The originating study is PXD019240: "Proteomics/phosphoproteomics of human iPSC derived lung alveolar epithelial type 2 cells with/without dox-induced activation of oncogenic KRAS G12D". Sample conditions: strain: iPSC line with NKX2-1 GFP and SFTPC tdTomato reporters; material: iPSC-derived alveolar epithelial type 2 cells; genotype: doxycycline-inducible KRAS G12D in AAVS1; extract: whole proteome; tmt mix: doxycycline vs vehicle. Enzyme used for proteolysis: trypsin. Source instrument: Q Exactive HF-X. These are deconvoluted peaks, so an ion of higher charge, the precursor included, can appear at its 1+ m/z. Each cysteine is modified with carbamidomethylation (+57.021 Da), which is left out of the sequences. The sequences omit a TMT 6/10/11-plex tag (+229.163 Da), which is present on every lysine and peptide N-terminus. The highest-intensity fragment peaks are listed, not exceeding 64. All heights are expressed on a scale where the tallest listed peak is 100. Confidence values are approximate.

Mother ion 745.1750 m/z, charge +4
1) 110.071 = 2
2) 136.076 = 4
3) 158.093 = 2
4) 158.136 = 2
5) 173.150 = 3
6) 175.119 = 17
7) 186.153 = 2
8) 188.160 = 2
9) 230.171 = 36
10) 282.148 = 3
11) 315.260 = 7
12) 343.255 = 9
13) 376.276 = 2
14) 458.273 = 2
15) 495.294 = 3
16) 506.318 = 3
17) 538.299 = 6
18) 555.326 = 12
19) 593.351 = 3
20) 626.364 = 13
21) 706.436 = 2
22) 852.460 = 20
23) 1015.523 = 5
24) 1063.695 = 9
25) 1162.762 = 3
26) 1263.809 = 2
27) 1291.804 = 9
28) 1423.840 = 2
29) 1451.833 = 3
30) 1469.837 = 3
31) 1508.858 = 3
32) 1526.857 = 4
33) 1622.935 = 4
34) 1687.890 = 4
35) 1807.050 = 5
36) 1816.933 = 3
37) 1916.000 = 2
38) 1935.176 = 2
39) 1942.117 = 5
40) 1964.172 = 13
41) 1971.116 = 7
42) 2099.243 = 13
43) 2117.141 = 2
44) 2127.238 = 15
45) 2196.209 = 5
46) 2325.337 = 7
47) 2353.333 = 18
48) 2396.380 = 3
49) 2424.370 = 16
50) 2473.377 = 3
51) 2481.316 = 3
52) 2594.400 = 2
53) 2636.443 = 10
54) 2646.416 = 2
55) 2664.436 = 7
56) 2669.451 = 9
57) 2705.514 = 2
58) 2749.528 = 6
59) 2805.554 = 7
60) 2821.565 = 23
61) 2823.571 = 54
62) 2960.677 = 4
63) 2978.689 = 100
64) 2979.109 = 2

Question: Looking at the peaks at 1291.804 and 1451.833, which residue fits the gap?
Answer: Gap: 160.029 | Match: cysteine (C) with carbamidomethylation | Residue mass: 160.031

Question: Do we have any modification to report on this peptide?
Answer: No modifications to list.

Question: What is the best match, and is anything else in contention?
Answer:
1. IYSLKVECGPKYPEAPPSVR - 99%

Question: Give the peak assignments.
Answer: 136.076: Imm-Y, 158.093: y1-NH3, 175.119: y1, 230.171: intact tag, 282.148: internal PPS, 315.260: a1, 343.255: b1, 458.273: y4, 506.318: b2, 538.299: y5-NH3, 555.326: y5, 593.351: b3, 626.364: y6, 706.436: b4, 852.460: y8, 1015.523: y9, 1063.695: b5, 1162.762: b6, 1263.809: a7, 1291.804: b7, 1423.840: a8, 1451.833: b8, 1469.837: y11, 1508.858: b9, 1526.857: y12

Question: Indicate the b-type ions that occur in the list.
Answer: b1, b2, b3, b4, b5, b6, b7, b8 and b9.